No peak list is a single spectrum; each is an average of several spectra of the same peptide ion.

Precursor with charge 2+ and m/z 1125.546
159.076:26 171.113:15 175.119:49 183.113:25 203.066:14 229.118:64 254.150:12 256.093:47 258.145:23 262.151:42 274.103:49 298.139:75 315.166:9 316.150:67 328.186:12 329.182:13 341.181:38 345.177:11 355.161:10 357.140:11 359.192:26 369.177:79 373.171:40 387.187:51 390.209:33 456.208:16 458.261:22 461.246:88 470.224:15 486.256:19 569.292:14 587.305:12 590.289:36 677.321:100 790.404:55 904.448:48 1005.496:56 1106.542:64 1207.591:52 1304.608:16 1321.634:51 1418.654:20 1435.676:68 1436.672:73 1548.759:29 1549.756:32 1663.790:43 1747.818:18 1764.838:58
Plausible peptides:
1. LDSAVTN(+0.98)LNNTTTNLSEAQSR (confidence 0.55)
2. LDSAVTNLN(+0.98)NTTTNLSEAQSR (confidence 0.40)
Too few site-determining ions to place the modification firmly.
Source protein: Flagellin (fliC, P04949) | Taxon: Escherichia coli
Marked peaks under the best match: {"159.076": "internal-SA", "171.113": "internal-AV", "175.119": "y1", "203.066": "internal-DS", "229.118": "b2", "256.093": "internal-DSA-H2O", "258.145": "internal-SAV", "262.151": "y2", "274.103": "internal-DSA", "298.139": "b3-H2O", "315.166": "internal-NLS", "316.150": "b3", "329.182": "internal-TNL", "359.192": "a4", "369.177": "b4-H2O", "373.171": "internal-DSAV", "387.187": "b4", "390.209": "y3", "458.261": "a5", "461.246": "y4", "486.256": "b5", "569.292": "b6-H2O", "587.305": "b6", "590.289": "y5", "677.321": "y6", "790.404": "y7", "904.448": "y8", "1005.496": "y9", "1106.542": "y10", "1207.591": "y11", "1304.608": "y12-NH3", "1321.634": "y12", "1418.654": "y13-NH3", "1435.676": "y13", "1436.672": "y13+i", "1548.759": "y14", "1549.756": "y14+i", "1663.790": "y15", "1747.818": "y16-NH3", "1764.838": "y16"}

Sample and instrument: Species sampled: Escherichia coli. Fragmentation was carried out by HCD.